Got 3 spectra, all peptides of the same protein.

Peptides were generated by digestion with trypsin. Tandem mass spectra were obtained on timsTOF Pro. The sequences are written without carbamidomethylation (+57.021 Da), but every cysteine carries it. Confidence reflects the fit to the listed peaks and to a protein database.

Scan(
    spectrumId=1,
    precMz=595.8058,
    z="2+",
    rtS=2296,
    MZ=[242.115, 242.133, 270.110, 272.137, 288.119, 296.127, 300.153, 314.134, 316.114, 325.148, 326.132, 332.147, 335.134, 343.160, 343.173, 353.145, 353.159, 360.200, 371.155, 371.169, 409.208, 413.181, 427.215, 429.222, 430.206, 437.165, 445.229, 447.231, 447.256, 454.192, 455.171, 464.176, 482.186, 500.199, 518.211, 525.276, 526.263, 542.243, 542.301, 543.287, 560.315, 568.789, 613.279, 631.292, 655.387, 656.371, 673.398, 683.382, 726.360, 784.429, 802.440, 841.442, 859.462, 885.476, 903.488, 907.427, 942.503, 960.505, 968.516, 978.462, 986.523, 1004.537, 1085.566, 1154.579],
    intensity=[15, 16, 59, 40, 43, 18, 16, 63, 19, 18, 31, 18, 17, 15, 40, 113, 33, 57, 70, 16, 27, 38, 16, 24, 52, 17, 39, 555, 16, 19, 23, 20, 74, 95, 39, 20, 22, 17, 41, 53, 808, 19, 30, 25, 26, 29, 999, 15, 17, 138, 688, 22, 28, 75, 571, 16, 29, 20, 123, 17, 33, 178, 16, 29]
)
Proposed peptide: DATTELISANR
ID confidence: high
Fragment annotation:
* 270.110 = b3-H2O
* 272.137 = y2-NH3
* 288.119 = b3
* 314.134 = int TTE-H2O
* 332.147 = int TTE
* 343.173 = y3-NH3
* 360.200 = y3
* 371.155 = b4-H2O
* 429.222 = y4-H2O
* 430.206 = y4-NH3
* 445.229 = int TTEL
* 447.231 = y4
* 500.199 = b5-H2O
* 518.211 = b5
* 542.301 = y5-H2O
* 543.287 = y5-NH3
* 560.315 = y5
* 613.279 = b6-H2O
* 631.292 = b6
* 655.387 = y6-H2O
* 656.371 = y6-NH3
* 673.398 = y6
* 726.360 = b7-H2O
* 784.429 = y7-H2O
* 802.440 = y7
* 885.476 = y8-H2O
* 903.488 = y8
* 986.523 = y9-H2O
* 1004.537 = y9

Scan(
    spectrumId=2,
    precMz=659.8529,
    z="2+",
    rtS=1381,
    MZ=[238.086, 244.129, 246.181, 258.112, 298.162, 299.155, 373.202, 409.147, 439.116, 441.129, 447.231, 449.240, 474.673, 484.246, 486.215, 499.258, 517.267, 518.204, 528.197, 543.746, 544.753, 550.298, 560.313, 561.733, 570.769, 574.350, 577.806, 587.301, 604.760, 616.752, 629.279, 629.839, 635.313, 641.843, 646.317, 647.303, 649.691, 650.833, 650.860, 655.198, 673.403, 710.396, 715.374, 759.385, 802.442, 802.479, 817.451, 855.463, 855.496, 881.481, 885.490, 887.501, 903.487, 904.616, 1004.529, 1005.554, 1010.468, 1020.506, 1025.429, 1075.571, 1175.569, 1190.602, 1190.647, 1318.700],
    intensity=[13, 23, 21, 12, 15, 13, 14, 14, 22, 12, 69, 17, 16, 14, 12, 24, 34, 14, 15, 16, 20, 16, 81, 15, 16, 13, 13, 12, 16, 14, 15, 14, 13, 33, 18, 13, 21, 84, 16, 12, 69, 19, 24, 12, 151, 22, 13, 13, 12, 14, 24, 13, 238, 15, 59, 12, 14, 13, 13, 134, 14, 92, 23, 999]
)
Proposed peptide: KDATTELISANR
ID confidence: high
Fragment annotation:
* 244.129 = b2
* 447.231 = y4
* 499.258 = b5-H2O
* 517.267 = b5
* 560.313 = y5
* 587.301 = y11-NH3++
* 629.279 = b6-NH3
* 646.317 = b6
* 673.403 = y6
* 759.385 = b7
* 802.442 = y7
* 885.490 = y8-H2O
* 903.487 = y8
* 1004.529 = y9
* 1075.571 = y10
* 1190.602 = y11
* 1318.700 = parent

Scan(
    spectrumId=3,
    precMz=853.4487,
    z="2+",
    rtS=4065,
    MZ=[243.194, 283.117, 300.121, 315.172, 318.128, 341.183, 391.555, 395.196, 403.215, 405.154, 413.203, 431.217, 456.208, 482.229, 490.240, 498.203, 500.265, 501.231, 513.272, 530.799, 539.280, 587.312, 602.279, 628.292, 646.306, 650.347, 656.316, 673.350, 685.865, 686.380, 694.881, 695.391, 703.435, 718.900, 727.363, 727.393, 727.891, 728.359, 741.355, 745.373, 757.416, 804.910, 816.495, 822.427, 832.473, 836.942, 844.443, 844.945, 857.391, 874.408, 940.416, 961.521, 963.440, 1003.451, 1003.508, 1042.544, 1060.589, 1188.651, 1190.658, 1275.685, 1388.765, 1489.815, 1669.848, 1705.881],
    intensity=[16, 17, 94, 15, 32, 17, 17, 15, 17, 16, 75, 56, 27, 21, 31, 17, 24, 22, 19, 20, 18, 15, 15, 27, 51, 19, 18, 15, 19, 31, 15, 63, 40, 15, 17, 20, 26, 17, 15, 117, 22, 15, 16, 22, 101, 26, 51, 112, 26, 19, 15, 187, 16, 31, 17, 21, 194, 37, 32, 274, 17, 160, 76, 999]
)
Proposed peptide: DTTLSQVEESLDLKK
ID confidence: high
Fragment annotation:
* 300.121 = b3-H2O
* 318.128 = b3
* 413.203 = b4-H2O
* 431.217 = b4
* 530.799 = y9++
* 628.292 = b6-H2O
* 646.306 = b6
* 686.380 = y12-NH3++
* 694.881 = y12++
* 703.435 = y6
* 727.363 = b7-H2O
* 728.359 = b7-NH3
* 745.373 = b7
* 832.473 = y7
* 844.443 = parent-H2O++
* 844.945 = parent-NH3++
* 857.391 = b8-NH3
* 874.408 = b8
* 961.521 = y8
* 1003.451 = b9
* 1060.589 = y9
* 1188.651 = y10
* 1275.685 = y11
* 1388.765 = y12
* 1489.815 = y13
* 1705.881 = parent

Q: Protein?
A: Antithrombin-III (serpinc1, A0A8D0D527, Sander lucioperca).

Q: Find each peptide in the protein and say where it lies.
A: KDATTELISANR (149-160), DATTELISANR (150-160), DTTLSQVEESLDLKK (305-319).

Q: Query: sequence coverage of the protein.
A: Coverage 6% (27/448 residues).